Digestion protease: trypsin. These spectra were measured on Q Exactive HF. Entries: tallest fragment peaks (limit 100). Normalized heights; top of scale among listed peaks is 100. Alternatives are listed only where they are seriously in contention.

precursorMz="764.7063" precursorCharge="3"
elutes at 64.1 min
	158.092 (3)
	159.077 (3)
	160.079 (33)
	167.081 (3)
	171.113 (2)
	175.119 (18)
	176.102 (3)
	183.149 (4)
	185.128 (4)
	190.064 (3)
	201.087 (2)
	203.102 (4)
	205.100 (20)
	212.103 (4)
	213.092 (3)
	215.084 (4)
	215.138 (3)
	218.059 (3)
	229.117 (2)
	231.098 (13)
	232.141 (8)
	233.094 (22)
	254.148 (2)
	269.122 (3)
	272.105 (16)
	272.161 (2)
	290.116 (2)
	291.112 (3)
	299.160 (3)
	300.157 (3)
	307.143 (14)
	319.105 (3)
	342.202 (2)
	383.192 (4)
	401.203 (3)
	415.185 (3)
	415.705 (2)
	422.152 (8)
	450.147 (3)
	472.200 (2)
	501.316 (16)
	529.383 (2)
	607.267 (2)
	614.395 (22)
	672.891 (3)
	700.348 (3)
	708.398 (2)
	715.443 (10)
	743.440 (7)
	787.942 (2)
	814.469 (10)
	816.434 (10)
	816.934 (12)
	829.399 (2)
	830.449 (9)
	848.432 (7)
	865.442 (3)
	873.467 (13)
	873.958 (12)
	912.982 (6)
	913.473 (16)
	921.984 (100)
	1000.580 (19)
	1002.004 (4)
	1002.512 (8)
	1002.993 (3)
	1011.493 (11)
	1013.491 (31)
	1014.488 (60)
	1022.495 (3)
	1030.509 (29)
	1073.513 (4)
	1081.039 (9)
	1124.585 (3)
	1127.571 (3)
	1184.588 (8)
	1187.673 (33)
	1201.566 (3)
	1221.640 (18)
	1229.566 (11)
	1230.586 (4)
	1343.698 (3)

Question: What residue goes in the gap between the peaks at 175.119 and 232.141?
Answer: With a residue mass of 57.021, glycine (G) matches the gap of 57.022.

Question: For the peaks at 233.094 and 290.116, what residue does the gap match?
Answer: The residue matching the gap of 57.022 is glycine (G), residue mass 57.021.

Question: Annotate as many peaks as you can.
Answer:
| m/z | ion |
|---|---|
| 175.119 | y1 |
| 232.141 | y2 |
| 501.316 | y5 |
| 614.395 | y6 |
| 743.440 | y7 |
| 814.469 | y8 |
| 1187.673 | y11 |
| 816.434 | y15^2+ |
| 873.467 | y16^2+ |
| 921.984 | y17^2+ |
| 1002.004 | y18^2+ |
| 1030.509 | y19^2+ |
| 1081.039 | y20^2+ |
| 233.094 | b2 |
| 290.116 | b3 |
| 450.147 | b4 |
| 158.092 | y1-NH3 |
| 912.982 | y17-H2O^2+ |
| 913.473 | y17-NH3^2+ |
| 215.084 | b2-H2O |
| 272.105 | b3-H2O |
| 205.100 | a2 |
| 422.152 | a4 |
| 159.077 | TG internal |
| 171.113 | IG internal |
| 185.128 | LA internal |
| 190.064 | GC(+57.02)-CO internal |
| 201.087 | AE internal |
| 212.103 | PN internal |
| 218.059 | GC(+57.02) internal |
| 269.122 | PNG internal |
| 300.157 | EIG internal |
| 319.105 | TGC(+57.02) internal |
| 816.934 | y15^2+ isotope |
| 1002.512 | y18^2+ isotope |

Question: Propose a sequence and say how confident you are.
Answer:
- MTGC(+57.02)PNGC(+57.02)ARPYLAEIGLVGR	99%

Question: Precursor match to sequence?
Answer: Calculated m/z: 764.7064; error: -0.1 ppm.

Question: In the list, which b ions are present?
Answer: b2, b3 and b4.